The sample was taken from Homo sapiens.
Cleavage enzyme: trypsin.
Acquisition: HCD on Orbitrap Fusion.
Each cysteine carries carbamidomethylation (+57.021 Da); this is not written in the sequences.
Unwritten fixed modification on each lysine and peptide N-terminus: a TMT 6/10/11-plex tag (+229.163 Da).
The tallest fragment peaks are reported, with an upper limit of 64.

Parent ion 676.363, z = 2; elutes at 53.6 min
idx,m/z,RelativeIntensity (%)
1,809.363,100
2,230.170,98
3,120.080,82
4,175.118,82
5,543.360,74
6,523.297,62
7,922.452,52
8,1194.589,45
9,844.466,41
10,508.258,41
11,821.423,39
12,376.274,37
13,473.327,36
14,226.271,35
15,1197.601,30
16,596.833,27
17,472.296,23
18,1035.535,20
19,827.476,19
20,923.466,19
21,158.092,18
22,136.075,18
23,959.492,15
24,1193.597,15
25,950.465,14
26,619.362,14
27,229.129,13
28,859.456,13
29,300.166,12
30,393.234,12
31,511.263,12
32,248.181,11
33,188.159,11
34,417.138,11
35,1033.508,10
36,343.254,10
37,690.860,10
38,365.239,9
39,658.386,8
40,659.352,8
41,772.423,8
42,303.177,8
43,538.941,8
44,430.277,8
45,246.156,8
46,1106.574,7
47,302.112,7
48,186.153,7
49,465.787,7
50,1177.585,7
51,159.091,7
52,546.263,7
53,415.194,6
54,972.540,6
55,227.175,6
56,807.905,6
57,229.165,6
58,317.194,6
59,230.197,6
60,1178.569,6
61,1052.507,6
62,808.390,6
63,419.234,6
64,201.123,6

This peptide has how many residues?
Peptide length = 9 residues.

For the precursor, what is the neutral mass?
1350.711 Da, which is the difference m/z − 1.00728 multiplied by 2.

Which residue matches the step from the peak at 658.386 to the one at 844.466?
Delta = 186.080; match: tryptophan (W) (residue mass 186.079).

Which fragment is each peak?
175.118,y_1
246.156,y_2
317.194,y_3
430.277,y_4
543.360,y_5
658.386,y_6
844.466,y_7
959.492,y_8
393.234,b_1
508.258,b_2
809.363,b_4
922.452,b_5
1035.535,b_6
1106.574,b_7
158.092,y_1-NH3
229.129,y_2-NH3
300.166,y_3-NH3
365.239,a_1
227.175,LL internal
302.112,DW internal
415.194,WDL internal
417.138,DWD internal
136.075,Imm-Y
159.091,Imm-W
230.170,intact tag

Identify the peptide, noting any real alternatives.
YDWDLLAAR (secure, 99%)